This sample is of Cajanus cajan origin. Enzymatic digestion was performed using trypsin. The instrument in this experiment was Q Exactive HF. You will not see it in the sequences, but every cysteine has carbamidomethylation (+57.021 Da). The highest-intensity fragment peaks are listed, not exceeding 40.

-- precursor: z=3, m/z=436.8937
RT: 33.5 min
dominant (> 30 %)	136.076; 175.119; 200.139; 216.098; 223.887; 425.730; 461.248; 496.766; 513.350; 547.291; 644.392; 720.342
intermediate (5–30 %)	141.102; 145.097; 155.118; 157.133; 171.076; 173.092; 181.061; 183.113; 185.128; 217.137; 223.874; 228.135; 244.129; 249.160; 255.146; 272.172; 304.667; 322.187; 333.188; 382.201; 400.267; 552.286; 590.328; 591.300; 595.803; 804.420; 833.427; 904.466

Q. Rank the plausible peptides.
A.
1) TNTAALENYRR - 99%

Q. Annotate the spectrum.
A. 136.076 is imm Y, 145.097 is int TA-CO, 157.133 is int AL-CO, 173.092 is int TA, 175.119 is y1, 185.128 is int AL, 216.098 is b2, 244.129 is int TAA, 304.667 is y4 2+, 425.730 is y6 2+, 461.248 is y7 2+, 496.766 is y8 2+, 547.291 is y9 2+, 591.300 is y4-NH3, 595.803 is y10-NH3 2+, 720.342 is y5-NH3, 833.427 is y6-NH3, 904.466 is y7-NH3